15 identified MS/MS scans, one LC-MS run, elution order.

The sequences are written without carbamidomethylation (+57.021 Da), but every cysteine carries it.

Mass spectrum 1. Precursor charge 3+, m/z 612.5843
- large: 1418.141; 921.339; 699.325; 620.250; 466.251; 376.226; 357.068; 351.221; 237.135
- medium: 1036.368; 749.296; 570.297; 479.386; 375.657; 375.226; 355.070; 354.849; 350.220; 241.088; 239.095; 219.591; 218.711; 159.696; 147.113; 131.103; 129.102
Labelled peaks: {"147.113": "y1 +K", "620.250": "y5", "749.296": "y6 +E", "921.339": "y8 +GD", "1036.368": "y9 +D", "570.297": "b6", "699.325": "b7 +E", "129.102": "y1-H2O"}
Potential peptides:
1. KPGGTEETDGDEDEDNK (good, 90%)

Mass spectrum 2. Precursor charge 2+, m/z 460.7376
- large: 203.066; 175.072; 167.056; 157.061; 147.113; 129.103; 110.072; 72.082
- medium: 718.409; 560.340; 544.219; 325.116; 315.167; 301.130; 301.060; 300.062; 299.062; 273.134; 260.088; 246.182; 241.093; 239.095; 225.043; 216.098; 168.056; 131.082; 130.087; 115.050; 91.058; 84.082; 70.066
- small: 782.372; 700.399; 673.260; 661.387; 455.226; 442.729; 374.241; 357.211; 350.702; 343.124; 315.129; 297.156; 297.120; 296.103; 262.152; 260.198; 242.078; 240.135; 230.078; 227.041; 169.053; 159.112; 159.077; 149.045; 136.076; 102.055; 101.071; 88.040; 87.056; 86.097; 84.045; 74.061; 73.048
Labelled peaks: {"147.113": "y1 +K", "246.182": "y2 +V", "374.241": "y3 +Q", "560.340": "y5 +VS", "661.387": "y6 +T", "718.409": "y7 +G", "203.066": "b2 +SD", "260.088": "b3 +G", "129.103": "y1-H2O", "130.087": "y1-NH3", "357.211": "y3-NH3", "700.399": "y7-H2O", "350.702": "y7-H2O(2+)", "242.078": "b3-H2O", "343.124": "b4-H2O", "175.072": "a2", "297.156": "VSQ-H2O internal", "315.167": "VSQ internal", "72.082": "imm(V)", "74.061": "imm(T)", "84.045": "imm(Q-NH3)", "84.082": "imm(K-NH3)", "88.040": "imm(D)", "101.071": "imm(Q)"}
Potential peptides:
1. SDGTVSQVK (firm, 99%)

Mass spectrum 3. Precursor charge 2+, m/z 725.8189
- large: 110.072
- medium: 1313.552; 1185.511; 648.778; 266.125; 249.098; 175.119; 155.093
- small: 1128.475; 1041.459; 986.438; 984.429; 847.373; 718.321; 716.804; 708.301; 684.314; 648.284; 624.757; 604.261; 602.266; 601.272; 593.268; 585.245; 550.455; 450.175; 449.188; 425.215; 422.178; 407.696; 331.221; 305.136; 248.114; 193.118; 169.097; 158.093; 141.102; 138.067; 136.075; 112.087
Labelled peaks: {"175.119": "y1 +R", "425.215": "y3 +SY", "585.245": "y4 +C", "684.314": "y5 +V", "847.373": "y6 +Y", "984.429": "y7 +H", "1041.459": "y8 +G", "1128.475": "y9 +S", "1185.511": "y10 +G", "593.268": "y10(2+)", "1313.552": "y11 +Q", "266.125": "b2 +HQ", "604.261": "b6", "158.093": "y1-NH3", "648.284": "y11-H2O(2+)", "648.778": "y11-NH3(2+)", "248.114": "b2-H2O", "249.098": "b2-NH3", "305.136": "b3-H2O", "449.188": "b5-H2O", "450.175": "b5-NH3", "716.804": "parent-H2O(2+)", "110.072": "imm(H)", "112.087": "imm(R-NH3)", "136.075": "imm(Y)"}
Potential peptides:
1. HQGSGHYVCSYR (firm, 99%)

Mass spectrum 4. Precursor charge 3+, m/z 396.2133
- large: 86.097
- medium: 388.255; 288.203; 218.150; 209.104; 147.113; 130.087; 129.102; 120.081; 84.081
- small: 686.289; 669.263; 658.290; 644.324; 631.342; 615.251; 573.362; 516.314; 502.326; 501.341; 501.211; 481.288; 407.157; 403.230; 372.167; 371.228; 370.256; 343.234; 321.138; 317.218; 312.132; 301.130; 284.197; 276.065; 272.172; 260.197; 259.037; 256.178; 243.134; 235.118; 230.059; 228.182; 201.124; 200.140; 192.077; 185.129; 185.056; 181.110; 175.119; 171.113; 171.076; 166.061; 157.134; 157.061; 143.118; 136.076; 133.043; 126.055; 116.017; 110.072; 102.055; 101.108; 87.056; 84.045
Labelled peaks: {"147.113": "y1 +K", "218.150": "y2 +A", "317.218": "y3 +V", "388.255": "y4 +A", "501.341": "y5 +L", "209.104": "b2 +AH", "372.167": "b3 +Y", "501.211": "b4 +E", "615.251": "b5 +N", "686.289": "b6 +A", "129.102": "y1-H2O", "130.087": "y1-NH3", "200.140": "y2-H2O", "201.124": "y2-NH3", "371.228": "y4-NH3", "669.263": "b6-NH3", "181.110": "a2", "658.290": "a6", "143.118": "AV-CO internal", "157.134": "AL-CO internal", "171.113": "AV internal", "185.129": "AL internal", "284.197": "LAV internal", "301.130": "HY internal", "407.157": "YEN internal", "84.045": "imm(E-H2O)", "84.081": "imm(K-NH3)", "86.097": "imm(L/I)", "87.056": "imm(N)", "101.108": "imm(K)", "102.055": "imm(E)", "110.072": "imm(H)", "136.076": "imm(Y)"}
Potential peptides:
1. AHYENALAVAK (firm, 99%)

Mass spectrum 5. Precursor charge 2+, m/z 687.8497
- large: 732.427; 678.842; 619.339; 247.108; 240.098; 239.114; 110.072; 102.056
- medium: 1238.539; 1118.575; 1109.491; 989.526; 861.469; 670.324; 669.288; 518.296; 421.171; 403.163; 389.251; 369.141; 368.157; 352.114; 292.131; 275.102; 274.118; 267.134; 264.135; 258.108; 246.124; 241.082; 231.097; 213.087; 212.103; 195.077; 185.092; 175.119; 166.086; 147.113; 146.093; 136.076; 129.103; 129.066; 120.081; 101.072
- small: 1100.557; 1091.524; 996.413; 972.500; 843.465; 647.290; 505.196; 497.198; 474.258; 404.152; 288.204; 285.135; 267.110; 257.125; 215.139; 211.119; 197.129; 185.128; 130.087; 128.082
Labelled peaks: {"175.119": "y1 +R", "288.204": "y2 +L", "389.251": "y3 +T", "518.296": "y4 +E", "619.339": "y5 +T", "732.427": "y6 +L", "861.469": "y7 +E", "989.526": "y8 +Q", "1118.575": "y9 +E", "257.125": "b2 +QQ", "843.465": "y7-H2O", "972.500": "y8-NH3", "1100.557": "y9-H2O", "239.114": "b2-H2O", "240.098": "b2-NH3", "368.157": "b3-H2O", "369.141": "b3-NH3", "497.198": "b4-NH3", "101.072": "a1", "678.842": "parent-H2O(2+)", "197.129": "LT-H2O internal", "213.087": "TE-H2O internal", "215.139": "LT internal", "231.097": "TE internal", "258.108": "QE internal", "102.056": "imm(E)"}
Potential peptides:
1. QQEQELTETLR (firm, 99%)

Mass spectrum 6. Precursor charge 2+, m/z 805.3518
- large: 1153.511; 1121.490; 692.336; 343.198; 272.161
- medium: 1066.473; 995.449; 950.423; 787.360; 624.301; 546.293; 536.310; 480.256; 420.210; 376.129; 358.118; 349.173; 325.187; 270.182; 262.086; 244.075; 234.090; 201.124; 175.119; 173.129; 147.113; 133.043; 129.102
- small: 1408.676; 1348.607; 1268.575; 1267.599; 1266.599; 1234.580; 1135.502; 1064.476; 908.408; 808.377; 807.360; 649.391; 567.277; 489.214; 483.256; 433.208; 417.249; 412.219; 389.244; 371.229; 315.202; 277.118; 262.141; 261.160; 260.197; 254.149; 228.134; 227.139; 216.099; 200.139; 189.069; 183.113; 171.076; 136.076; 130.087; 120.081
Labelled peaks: {"147.113": "y1 +K", "262.141": "y2 +D", "349.173": "y3 +S", "420.210": "y4 +A", "567.277": "y5 +F", "624.301": "y6 +G", "787.360": "y7 +Y", "950.423": "y8 +Y", "1064.476": "y9 +N", "1121.490": "y10 +G", "1234.580": "y11 +L", "1348.607": "y12 +N", "262.086": "b2 +CT", "376.129": "b3 +N", "489.214": "b4 +L", "129.102": "y1-H2O", "130.087": "y1-NH3", "244.075": "b2-H2O", "358.118": "b3-H2O", "133.043": "a1", "234.090": "a2", "120.081": "imm(F)", "136.076": "imm(Y)"}
Potential peptides:
1. CTNLGNYYGFASDK (firm, 99%)
Further peaks fit a co-eluting peptide: SIAAISASTDPDSFAR [z=2] - y1 175.119, b2 201.124, b3 272.161, b4 343.198, y4 480.256, y6 692.336, y7 807.360, y8 908.408, y9 995.449, y11 1153.511, y12 1266.599, y14 1408.676

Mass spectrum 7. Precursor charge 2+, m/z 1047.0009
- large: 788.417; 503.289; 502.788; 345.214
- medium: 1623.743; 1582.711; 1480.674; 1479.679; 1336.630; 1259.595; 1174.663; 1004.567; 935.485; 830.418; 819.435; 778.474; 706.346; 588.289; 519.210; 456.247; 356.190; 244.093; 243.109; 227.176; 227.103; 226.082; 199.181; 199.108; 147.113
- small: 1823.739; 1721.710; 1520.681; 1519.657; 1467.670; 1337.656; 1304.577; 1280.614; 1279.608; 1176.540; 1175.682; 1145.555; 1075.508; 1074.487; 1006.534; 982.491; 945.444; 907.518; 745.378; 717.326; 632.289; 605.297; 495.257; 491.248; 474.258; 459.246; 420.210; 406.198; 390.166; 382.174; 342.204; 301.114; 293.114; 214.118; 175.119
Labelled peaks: {"147.113": "y1 +K", "345.214": "y3 +PT", "474.258": "y4 +E", "605.297": "y5 +M", "706.346": "y6 +T", "819.435": "y7 +I", "982.491": "y8 +Y", "1145.555": "y9 +Y", "1259.595": "y10 +N", "1479.679": "y12 +GY", "1623.743": "y14 +GS", "227.176": "b2 +LL", "342.204": "b3 +D", "456.247": "y4-H2O", "199.181": "a2", "301.114": "DQG internal", "1480.674": "y12+i"}
Potential peptides:
1. LLDQGSGYNYYITMEPTK (firm, 99%)

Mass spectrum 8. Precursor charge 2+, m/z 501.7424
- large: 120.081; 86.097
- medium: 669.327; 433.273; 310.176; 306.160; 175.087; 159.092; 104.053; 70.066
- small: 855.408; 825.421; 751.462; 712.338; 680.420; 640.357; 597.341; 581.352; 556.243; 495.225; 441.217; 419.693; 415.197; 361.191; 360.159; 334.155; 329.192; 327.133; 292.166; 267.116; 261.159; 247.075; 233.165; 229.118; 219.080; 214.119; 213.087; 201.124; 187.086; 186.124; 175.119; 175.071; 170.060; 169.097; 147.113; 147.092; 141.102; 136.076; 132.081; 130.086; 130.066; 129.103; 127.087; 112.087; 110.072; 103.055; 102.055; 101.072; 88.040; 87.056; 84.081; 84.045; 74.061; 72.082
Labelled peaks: {"147.113": "y1 +K", "310.176": "y2 +Y", "441.217": "y3 +M", "556.243": "y4 +D", "669.327": "y5 +L", "855.408": "y6 +W", "334.155": "b2 +FW", "129.103": "y1-H2O", "130.086": "y1-NH3", "292.166": "y2-H2O", "419.693": "y6-NH3(2+)", "306.160": "a2", "201.124": "LD-CO internal", "219.080": "DM-CO internal", "229.118": "LD internal", "247.075": "DM internal", "360.159": "LDM internal", "415.197": "WLD internal", "84.081": "imm(K-NH3)", "86.097": "imm(L/I)", "88.040": "imm(D)", "104.053": "imm(M)", "120.081": "imm(F)", "136.076": "imm(Y)", "159.092": "imm(W)"}
Potential peptides:
1. FWLDMYK (firm, 99%)

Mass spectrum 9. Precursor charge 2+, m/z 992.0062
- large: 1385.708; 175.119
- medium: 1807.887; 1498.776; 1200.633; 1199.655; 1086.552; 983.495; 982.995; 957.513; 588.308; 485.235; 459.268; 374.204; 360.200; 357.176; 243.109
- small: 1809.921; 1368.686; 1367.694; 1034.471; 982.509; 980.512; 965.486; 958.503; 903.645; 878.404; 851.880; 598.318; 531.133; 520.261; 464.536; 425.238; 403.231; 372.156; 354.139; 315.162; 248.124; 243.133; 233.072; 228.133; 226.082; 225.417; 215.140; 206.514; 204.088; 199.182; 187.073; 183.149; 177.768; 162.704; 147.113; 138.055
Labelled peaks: {"175.119": "y1 +R", "360.200": "y3 +AN", "459.268": "y4 +V", "588.308": "y5 +E", "957.513": "y8 +QQL", "1086.552": "y9 +E", "1199.655": "y10 +L", "1385.708": "y12 +GE", "1498.776": "y13 +I", "243.133": "b2 +IE", "357.176": "b3 +N", "485.235": "b4 +Q", "598.318": "b5 +I", "1367.694": "y12-H2O", "1368.686": "y12-NH3", "215.140": "a2", "982.995": "parent-H2O(2+)", "983.495": "parent-NH3(2+)", "187.073": "GE internal", "243.109": "NQ internal"}
Potential peptides:
1. IENQIGELEQQLEVANR (good, 90%)

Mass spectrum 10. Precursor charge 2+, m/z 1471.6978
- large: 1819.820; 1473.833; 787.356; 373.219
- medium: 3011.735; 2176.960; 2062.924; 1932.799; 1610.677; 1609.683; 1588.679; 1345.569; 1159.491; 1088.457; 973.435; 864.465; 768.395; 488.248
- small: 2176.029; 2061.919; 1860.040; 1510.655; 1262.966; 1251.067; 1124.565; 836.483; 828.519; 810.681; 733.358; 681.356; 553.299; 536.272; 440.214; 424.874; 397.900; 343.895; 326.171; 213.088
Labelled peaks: {"373.219": "y3 +PTR", "488.248": "y4 +D", "787.356": "y7 +PSD", "973.435": "y9 +GE", "1088.457": "y10 +D", "1159.491": "y11 +A", "1345.569": "y12 +W", "1609.683": "y14 +TY", "1819.820": "y16 +PI", "2061.919": "y18 +NQ", "768.395": "b8", "213.088": "PD internal", "326.171": "PDL internal", "440.214": "INPD internal", "553.299": "PDLLN internal", "681.356": "PDLLNQ internal", "1610.677": "y14+i"}
Potential peptides:
1. GTGINPDLLNQPITYWADGEPSDDPTR (good, 90%)

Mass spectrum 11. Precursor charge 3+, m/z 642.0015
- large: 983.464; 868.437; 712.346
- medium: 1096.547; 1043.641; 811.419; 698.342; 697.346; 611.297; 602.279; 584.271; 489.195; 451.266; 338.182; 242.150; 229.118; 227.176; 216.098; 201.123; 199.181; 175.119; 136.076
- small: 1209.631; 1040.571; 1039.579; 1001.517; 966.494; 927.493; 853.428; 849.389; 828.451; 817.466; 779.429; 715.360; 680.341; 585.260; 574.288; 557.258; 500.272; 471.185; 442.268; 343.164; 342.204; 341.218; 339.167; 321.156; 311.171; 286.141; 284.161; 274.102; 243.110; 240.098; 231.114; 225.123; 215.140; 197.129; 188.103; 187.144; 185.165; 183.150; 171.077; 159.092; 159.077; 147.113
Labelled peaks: {"175.119": "y1 +R", "338.182": "y2 +Y", "451.266": "y3 +L", "611.297": "y4 +C", "712.346": "y5 +T", "811.419": "y6 +V", "868.437": "y7 +G", "983.464": "y8 +D", "1096.547": "y9 +L", "1209.631": "y10 +L", "216.098": "b2 +NT", "489.195": "b5 +SAD", "602.279": "b6 +I", "715.360": "b7 +L", "828.451": "b8 +L", "321.156": "y2-NH3", "471.185": "b5-H2O", "584.271": "b6-H2O", "697.346": "b7-H2O", "698.342": "b7-NH3", "188.103": "a2", "574.288": "a6", "159.077": "SA internal", "199.181": "IL-CO internal", "201.123": "VT internal", "227.176": "IL internal", "229.118": "DI internal", "274.102": "SAD internal", "286.141": "LDG internal", "342.204": "DIL internal", "136.076": "imm(Y)"}
Potential peptides:
1. NTSADILLLDGVTCLYR (firm, 99%)

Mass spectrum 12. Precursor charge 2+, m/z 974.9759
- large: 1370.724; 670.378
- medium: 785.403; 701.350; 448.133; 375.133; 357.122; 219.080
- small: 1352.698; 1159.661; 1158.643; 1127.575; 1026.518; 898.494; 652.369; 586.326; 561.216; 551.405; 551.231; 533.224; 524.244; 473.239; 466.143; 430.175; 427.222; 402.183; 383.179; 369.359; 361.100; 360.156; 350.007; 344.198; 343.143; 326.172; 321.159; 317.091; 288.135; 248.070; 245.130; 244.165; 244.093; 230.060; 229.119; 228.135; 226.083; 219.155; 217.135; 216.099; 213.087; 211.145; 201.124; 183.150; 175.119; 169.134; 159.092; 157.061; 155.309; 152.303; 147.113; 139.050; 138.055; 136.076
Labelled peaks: {"147.113": "y1 +K", "244.165": "y2 +P", "670.378": "y6", "785.403": "y7 +D", "898.494": "y8 +L", "1158.643": "y10 +FL", "1370.724": "y12 +PD", "219.080": "b2 +MS", "466.143": "b4 +CS", "652.369": "y6-H2O", "361.100": "b3-H2O", "448.133": "b4-H2O", "561.216": "b5-H2O", "183.150": "IP-CO internal", "201.124": "SI internal", "211.145": "IP internal", "213.087": "PD internal", "229.119": "LD internal", "230.060": "SC-H2O internal", "248.070": "SC internal", "326.172": "IPD internal", "360.156": "PDF internal", "427.222": "PLDT internal", "473.239": "IPDF internal", "586.326": "PDFLL internal", "701.350": "PDFLLD internal"}
Potential peptides:
1. MSCSIPDFLLDPLDTPK (firm, 99%)

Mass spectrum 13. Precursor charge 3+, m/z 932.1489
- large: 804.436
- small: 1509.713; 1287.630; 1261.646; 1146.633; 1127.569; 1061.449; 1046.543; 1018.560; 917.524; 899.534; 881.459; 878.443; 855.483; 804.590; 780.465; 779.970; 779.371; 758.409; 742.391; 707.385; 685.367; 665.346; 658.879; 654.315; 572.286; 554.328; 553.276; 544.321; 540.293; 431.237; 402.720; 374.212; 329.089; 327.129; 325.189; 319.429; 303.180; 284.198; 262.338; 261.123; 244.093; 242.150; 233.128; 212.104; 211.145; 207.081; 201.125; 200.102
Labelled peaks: {"303.180": "y2 +QR", "431.237": "y3 +Q", "544.321": "y4 +L", "707.385": "y5 +Y", "804.436": "y6 +P", "402.720": "y6(2+)", "917.524": "y7 +I", "1018.560": "y8 +T", "1146.633": "y9 +Q", "1261.646": "y10 +D", "284.198": "b3 +IGI", "200.102": "AQ internal", "211.145": "IP internal", "233.128": "PY-CO internal", "242.150": "LQ internal", "244.093": "DQ internal", "261.123": "PY internal"}
Potential peptides:
1. IGIGAQM[Oxidation]LGLAQGCFDQTIPYLQQR (good, 90%)

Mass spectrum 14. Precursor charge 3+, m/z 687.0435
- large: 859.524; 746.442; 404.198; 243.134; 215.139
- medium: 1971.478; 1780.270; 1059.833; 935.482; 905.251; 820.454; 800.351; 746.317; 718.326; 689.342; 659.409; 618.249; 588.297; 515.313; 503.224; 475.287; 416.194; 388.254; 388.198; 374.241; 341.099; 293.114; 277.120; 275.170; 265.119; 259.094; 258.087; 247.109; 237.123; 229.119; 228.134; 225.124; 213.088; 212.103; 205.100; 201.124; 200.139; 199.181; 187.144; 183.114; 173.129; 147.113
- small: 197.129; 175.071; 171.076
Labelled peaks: {"147.113": "y1 +K", "374.241": "y3 +NL", "475.287": "y4 +T", "659.409": "y6 +AL", "746.442": "y7 +S", "859.524": "y8 +L", "243.134": "b2 +EL", "225.124": "b2-H2O", "215.139": "a2", "416.194": "PNGF internal", "503.224": "PNGFS internal", "618.249": "PNGFSD internal"}
Potential peptides:
1. ELVPNGFSDQLLSALTNLK (good, 90%)

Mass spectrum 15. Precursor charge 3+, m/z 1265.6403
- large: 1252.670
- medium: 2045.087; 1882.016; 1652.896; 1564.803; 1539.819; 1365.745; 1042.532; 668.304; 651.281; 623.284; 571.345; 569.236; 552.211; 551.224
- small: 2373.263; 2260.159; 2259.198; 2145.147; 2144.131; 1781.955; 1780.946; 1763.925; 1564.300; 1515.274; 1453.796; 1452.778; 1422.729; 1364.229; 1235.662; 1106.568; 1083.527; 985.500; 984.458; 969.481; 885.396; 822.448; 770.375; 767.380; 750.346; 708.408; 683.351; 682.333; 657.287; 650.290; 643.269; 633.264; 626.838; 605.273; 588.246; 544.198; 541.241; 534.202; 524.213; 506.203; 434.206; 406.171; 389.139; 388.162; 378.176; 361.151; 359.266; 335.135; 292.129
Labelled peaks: {"359.266": "y3 +LVK", "571.345": "y5 +PD", "708.408": "y6 +H", "822.448": "y7 +N", "985.500": "y8 +Y", "1042.532": "y9 +G", "1252.670": "y11 +PL", "626.838": "y11(2+)", "1365.745": "y12 +L", "1452.778": "y13 +S", "1539.819": "y14 +S", "1652.896": "y15 +I", "1780.946": "y16 +Q", "1882.016": "y17 +T", "2045.087": "y18 +Y", "2144.131": "y19 +V", "2259.198": "y20 +D", "1364.229": "y25(2+)", "1564.300": "y29(2+)", "292.129": "b3 +SFG", "406.171": "b4 +N", "569.236": "b5 +Y", "668.304": "b6 +V", "767.380": "b7 +V", "1235.662": "y11-NH3", "1763.925": "y16-NH3", "388.162": "b4-H2O", "389.139": "b4-NH3", "551.224": "b5-H2O", "552.211": "b5-NH3", "650.290": "b6-H2O", "651.281": "b6-NH3", "750.346": "b7-NH3", "378.176": "a4", "541.241": "a5", "335.135": "GNY internal", "434.206": "GNYV internal", "682.333": "PLGYNH internal", "1564.803": "y29(2+)+i", "1781.955": "y16+i", "2145.147": "y19+i"}
Potential peptides:
1. SFGNYVVDADGNALLDVYTQISSLPLGYNHPDLVK (firm, 99%)

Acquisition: Digestion of the proteins employed trypsin. Fragmentation mode: HCD.